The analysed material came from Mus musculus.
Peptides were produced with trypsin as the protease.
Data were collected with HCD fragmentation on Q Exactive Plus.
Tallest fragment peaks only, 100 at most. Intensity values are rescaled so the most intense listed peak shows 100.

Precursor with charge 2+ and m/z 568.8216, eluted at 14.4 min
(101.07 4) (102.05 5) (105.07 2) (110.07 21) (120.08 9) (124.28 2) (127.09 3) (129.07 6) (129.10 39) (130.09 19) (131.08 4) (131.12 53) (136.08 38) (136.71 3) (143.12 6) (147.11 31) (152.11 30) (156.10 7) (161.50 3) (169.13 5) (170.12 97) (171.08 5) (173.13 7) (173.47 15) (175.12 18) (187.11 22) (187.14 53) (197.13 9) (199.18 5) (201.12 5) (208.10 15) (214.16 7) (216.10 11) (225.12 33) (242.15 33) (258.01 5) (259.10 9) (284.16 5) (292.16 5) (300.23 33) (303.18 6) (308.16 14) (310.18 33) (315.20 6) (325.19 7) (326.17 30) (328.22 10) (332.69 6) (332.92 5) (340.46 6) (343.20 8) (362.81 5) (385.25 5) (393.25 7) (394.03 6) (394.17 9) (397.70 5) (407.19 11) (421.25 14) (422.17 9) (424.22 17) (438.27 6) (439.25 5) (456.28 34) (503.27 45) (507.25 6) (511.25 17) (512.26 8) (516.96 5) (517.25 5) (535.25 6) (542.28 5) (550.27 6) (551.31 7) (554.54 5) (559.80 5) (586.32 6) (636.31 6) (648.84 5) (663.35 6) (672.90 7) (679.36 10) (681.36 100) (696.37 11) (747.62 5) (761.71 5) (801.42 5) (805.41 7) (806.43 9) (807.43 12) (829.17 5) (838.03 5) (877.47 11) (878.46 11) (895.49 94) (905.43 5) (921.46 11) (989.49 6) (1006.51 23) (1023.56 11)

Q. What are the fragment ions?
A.
imm Q: 101.07
y1-H2O: 129.10
y1-NH3: 130.09
imm Y: 136.08
y1: 147.11
a2: 214.16
b2-NH3: 225.12
b2: 242.15
internal GSN: 259.10
y2-H2O: 292.16
internal K(+86.04)I-CO: 300.23
y2: 310.18
internal QK(+86.04)-CO: 315.20
internal K(+86.04)I: 328.22
internal QK(+86.04): 343.20
internal K(+86.04)IG: 385.25
y3-NH3: 407.19
internal GSNY: 422.17
y3: 424.22
b3-H2O: 438.27
b3-NH3: 439.25
b3: 456.28
y8-H2O++: 503.27
y4: 511.25
y5-H2O: 550.27
y6-H2O: 663.35
y6: 681.36
y7-H2O: 877.47
y7-NH3: 878.46
y7: 895.49
y8-NH3: 1006.51
y8: 1023.56

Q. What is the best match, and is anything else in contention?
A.
- IQK(+86.04)IGSNYK: 90%

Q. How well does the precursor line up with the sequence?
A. By calculation the m/z is 568.8191, which means an error of +4.3 ppm.

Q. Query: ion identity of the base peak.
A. At m/z 681.36 the ion is y6, which denotes the last 6 residues (IGSNYK), charge 1+.